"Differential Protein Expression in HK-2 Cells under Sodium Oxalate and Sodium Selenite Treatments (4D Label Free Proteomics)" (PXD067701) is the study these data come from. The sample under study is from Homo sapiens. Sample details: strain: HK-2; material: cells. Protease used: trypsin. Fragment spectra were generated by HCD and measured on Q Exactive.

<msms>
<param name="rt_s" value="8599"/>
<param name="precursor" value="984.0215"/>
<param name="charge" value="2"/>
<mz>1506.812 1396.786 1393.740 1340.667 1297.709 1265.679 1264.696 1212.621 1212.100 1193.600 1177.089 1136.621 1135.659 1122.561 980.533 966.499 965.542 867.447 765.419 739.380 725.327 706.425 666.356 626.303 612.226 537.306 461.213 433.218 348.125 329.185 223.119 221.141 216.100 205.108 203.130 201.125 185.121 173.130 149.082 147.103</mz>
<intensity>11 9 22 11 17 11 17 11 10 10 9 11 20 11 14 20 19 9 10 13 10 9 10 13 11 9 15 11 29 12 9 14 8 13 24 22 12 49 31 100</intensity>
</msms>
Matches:
1) MTDLLEEGITVVENIYK (99%)
Modifications: none
Calculated monoisotopic mass: 1965.9969 Da
Precursor error: +16.0 ppm
Cleavages seen: 9 of 16
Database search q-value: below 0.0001
Protein match: Syntaxin-binding protein 3 (STXBP3, O00186)
Residues: 51-67
Organism: Homo sapiens
Order not fixed by the main ion series: M1-D3, G8-I9, T10-V11, N14-K17
Matched peaks: [(537.306, "y4"), (666.356, "y5"), (765.419, "y6"), (965.542, "y8"), (1135.659, "y10"), (1264.696, "y11"), (1393.740, "y12"), (1506.812, "y13"), (348.125, "b3"), (461.213, "b4"), (433.218, "a4")]
Apparently also in the isolation window: TVQSLAC[+57.0215]LEEADHTVGFILQLSNFMK (3+), giving b2 201.125, b3 329.185, y5 626.303, y7 867.447, y8 980.533, y11 1297.709, y12 1396.786